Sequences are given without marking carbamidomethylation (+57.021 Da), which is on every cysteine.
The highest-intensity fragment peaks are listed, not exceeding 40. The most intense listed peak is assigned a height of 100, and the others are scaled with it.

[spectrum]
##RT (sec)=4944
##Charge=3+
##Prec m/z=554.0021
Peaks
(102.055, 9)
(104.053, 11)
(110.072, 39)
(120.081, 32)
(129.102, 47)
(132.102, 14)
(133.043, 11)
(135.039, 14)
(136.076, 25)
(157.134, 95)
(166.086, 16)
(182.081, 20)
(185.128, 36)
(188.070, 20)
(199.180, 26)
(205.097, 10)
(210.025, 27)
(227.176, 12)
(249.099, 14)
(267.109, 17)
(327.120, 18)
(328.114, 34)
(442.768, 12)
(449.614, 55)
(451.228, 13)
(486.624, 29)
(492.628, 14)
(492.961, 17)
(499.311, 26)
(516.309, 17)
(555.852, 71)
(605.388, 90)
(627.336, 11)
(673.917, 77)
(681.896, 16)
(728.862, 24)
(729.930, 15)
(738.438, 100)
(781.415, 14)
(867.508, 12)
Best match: AIEHVIIPRIERTL
Probability correct: 99%
Calculated monoisotopic mass: 1658.9832 Da | Precursor mass error: +0.8 ppm | Matched intensity: 66% | Bonds covered: 7 of 13 | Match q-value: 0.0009 | Source protein: V-type proton ATPase subunit D (ATP6V1D, Q9Y5K8) | Position in protein: 171-184 | Species: Homo sapiens | Precursor neutral mass: 1658.984 Da | Peptide ends: one end was not made by the enzyme
Fragment assignments: y12(2+) 738.438, a2 157.134, y10(2+) 605.388, y11(2+) 673.917, y9(2+) 555.852, y11(3+) 449.614, Imm-H 110.072, b2 185.128, y8(2+) 499.311, internal II-28 199.180, y12(3+)+i 492.961, internal EH 267.109, y12-17(2+) 729.930, y12(3+) 492.628, y1 132.102, internal EH-18 249.099, b4 451.228, y7-17 867.508, y7(2+) 442.768, internal II 227.176, Imm-E 102.055

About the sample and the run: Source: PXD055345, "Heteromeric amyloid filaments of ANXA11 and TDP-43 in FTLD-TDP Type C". This one is from Homo sapiens. Sample conditions: material: prefrontal cortex, sarkosyl-insoluble filament extract; clinical group: FTLD-TDP type C; extract: sarkosyl-insoluble, chymotrypsin digest; fraction: 3. Proteins were subjected to digestion with chymotrypsin. The mass spectrometer used was Q Exactive Plus, with HCD as the fragmentation method.